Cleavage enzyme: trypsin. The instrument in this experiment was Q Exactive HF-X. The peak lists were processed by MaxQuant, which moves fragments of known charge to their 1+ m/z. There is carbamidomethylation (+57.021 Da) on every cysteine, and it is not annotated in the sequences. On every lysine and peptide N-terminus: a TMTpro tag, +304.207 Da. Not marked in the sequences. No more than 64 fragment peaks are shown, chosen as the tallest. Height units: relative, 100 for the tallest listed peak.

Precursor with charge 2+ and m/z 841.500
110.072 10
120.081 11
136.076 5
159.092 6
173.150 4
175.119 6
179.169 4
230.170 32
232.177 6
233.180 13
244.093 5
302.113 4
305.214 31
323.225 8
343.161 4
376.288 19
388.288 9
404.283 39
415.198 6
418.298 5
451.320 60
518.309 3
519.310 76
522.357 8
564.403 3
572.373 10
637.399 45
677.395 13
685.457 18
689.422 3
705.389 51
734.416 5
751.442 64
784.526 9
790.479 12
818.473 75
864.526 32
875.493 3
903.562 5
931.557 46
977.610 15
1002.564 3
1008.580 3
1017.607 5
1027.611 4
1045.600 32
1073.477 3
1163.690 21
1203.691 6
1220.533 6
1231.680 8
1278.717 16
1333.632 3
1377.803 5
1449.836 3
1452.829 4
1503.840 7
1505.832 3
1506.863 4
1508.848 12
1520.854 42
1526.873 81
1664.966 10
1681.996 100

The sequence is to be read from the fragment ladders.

Converting the precursor at m/z 841.500 (2+) to neutral mass gives 1680.985 Da.

y ladder as read from the C-terminus, with water plus a proton (19.018) as the base:
y1 451.320: +432.302 = K(+304.21)
y2 637.399: +186.079 = W
y3 751.442: +114.043 = N
y4 864.526: +113.084 = L/I
y5 977.610: +113.084 = L/I
y6 1163.690: +186.080 = W
y7 1278.717: +115.027 = D
What is left from the last y ion to MH+: 403.28 = V with the terminal +304.21

b ladder, starting at 1.007 for a proton, read from the N-terminus:
b1 404.283: +403.276 = V with the terminal +304.21
b2 519.310: +115.027 = D
b3 705.389: +186.079 = W
b4 818.473: +113.084 = L/I
b5 931.557: +113.084 = L/I
b6 1045.600: +114.043 = N
b7 1231.680: +186.080 = W
Last b -> MH+ - H2O (whole peptide): 432.30 = K(+304.21)

The peptide that matches is VDWLINWK, with a calculated mass of 1680.985 Da. The masses do not tell L from I, so that choice is not read from the ladders.

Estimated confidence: 99%
Interpreted peaks: 159.092 = imm W; 302.113 = DW internal; 305.214 = cleaved tag; 376.288 = a1; 404.283 = b1; 415.198 = DWL internal; 451.320 = y1; 519.310 = b2; 637.399 = y2; 677.395 = a3; 705.389 = b3; 734.416 = y3-NH3; 751.442 = y3; 790.479 = a4; 818.473 = b4; 864.526 = y4; 903.562 = a5; 931.557 = b5; 977.610 = y5; 1017.607 = a6; 1045.600 = b6; 1163.690 = y6; 1203.691 = a7; 1231.680 = b7; 1278.717 = y7; 1681.996 = p